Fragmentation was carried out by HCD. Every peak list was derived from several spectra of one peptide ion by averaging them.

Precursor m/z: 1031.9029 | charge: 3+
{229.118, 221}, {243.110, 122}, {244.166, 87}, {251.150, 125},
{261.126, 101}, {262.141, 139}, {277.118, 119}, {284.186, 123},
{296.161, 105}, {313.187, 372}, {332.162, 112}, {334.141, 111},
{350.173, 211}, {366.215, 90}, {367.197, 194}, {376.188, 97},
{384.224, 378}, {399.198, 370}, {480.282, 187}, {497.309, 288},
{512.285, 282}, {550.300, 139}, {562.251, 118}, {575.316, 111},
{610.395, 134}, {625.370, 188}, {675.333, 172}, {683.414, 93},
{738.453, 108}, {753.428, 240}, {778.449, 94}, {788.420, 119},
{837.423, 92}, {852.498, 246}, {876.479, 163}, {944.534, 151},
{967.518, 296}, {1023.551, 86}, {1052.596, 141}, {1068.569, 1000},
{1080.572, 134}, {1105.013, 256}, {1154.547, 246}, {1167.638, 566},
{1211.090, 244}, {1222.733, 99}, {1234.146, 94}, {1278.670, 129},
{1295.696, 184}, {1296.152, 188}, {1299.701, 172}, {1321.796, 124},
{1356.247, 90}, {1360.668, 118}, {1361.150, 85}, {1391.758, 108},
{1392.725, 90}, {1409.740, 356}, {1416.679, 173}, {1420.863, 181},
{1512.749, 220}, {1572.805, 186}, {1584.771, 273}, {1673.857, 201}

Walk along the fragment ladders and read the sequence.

For precursor m/z 1031.9029 and charge 3+: neutral mass 3092.687 Da.

y series, C-terminal residue first, counted from water plus a proton (19.018):
y2 262.141: +243.123 = a gap consistent with D + K, or R + S
y3 399.198: +137.057 = H
y4 512.285: +113.087 = L/I
y5 625.370: +113.085 = L/I
y6 753.428: +128.058 = Q
y7 852.498: +99.070 = V
y8 967.518: +115.020 = D
y9 1068.569: +101.051 = T
y10 1167.638: +99.069 = V
y11 1295.696: +128.058 = Q
y12 1409.740: +114.044 = N
y13 1572.805: +163.065 = Y
y14 1673.857: +101.052 = T
Gap between the last y ion and the whole peptide (MH+): 1419.84 = a gap of unknown composition

Reading the b ions from the N-terminus, with a proton (1.007) as the start:
b(n) 313.187: +312.180 = a gap of unknown composition
b(n) 384.224: +71.037 = A
b(n) 497.309: +113.085 = L/I
b(n) 610.395: +113.086 = L/I
b(n) 738.453: +128.058 = Q
b(n) 1222.733: +484.280 = a gap of unknown composition
b(n) 1321.796: +99.063 = V
b(n) 1420.863: +99.067 = V

What the steps support is [312.180 Da]ALLQ[484.280 Da]VVTYNQVTDVQLLH[243.123 Da]; they leave the rest open. L = Leu or Ile.

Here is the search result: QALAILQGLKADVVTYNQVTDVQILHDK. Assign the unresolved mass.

- QAL: calculated 312.180, observed 312.180
- GLKAD: calculated 484.265, observed 484.280
- DK: calculated 243.122, observed 243.123
The whole peptide comes to 3092.687 Da, against 3092.687 measured.

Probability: 99%
Labelled peaks: 1068.569 y9, 1167.638 y10, 384.224 b4, 313.187 b3, 399.198 y3, 1409.740 y12, 967.518 y8, 497.309 b5, 512.285 y4, 852.498 y7, 753.428 y6, 1673.857 y14, 367.197 b4-NH3, 625.370 y5, 480.282 b5-NH3, 1572.805 y13, 1295.696 y11, 1420.863 b14, 262.141 y2, 610.395 b6, 1278.670 y11-NH3, 251.150 internal-LH, 1321.796 b13, 243.110 internal-NQ, 575.316 y10-H2O(2+), 738.453 b7, 296.161 b3-NH3, 1222.733 b12, 778.449 b8-NH3, 1234.146 y22-NH3(2+), 837.423 y14(2+), 366.215 b4-H2O, 1392.725 y12-NH3